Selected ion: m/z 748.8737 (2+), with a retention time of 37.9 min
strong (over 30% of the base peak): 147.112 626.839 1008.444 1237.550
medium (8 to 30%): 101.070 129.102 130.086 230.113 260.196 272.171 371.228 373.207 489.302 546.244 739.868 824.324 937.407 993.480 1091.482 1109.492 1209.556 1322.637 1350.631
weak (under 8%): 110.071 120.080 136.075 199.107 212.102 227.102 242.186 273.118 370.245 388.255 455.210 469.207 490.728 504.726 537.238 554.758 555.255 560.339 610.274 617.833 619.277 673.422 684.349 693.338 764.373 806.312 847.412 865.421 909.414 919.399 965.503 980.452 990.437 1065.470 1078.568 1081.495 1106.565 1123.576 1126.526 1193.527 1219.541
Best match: EDMREYLATQIK
Probability: 99%
Modifications: none
Error: -0.8 ppm
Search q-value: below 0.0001
Fragment matches:
m/z 101.070: Imm-Q
m/z 129.102: y1-18
m/z 130.086: y1-17
m/z 136.075: Imm-Y
m/z 147.112: y1
m/z 212.102: internal-TQ-18
m/z 230.113: internal-TQ
m/z 242.186: y2-18
m/z 260.196: y2
m/z 370.245: y3-18
m/z 371.228: y3-17
m/z 388.255: y3
m/z 469.207: b7^2
m/z 489.302: y4
m/z 504.726: b8^2
m/z 546.244: b9-18^2
m/z 555.255: b9^2
m/z 560.339: y5
m/z 610.274: b10-18^2
m/z 617.833: y10-18^2
m/z 619.277: b10^2
m/z 626.839: y10^2
m/z 673.422: y6
m/z 684.349: y11^2
m/z 739.868: precursor-18^2
m/z 806.312: b6-18
m/z 824.324: b6
m/z 909.414: a7
m/z 919.399: b7-18
m/z 937.407: b7
m/z 980.452: a8
m/z 990.437: b8-18
m/z 1008.444: b8
m/z 1081.495: a9
m/z 1091.482: b9-18
m/z 1109.492: b9
m/z 1209.556: a10
m/z 1219.541: b10-18
m/z 1237.550: b10
m/z 1322.637: a11
m/z 1350.631: b11

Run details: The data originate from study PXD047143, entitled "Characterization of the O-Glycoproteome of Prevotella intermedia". Source organism: Prevotella intermedia ATCC 25611 = DSM 20706. Recorded for this sample: strain: ATCC 25611. Proteins were digested with trypsin. Instrument | Orbitrap Fusion Lumos.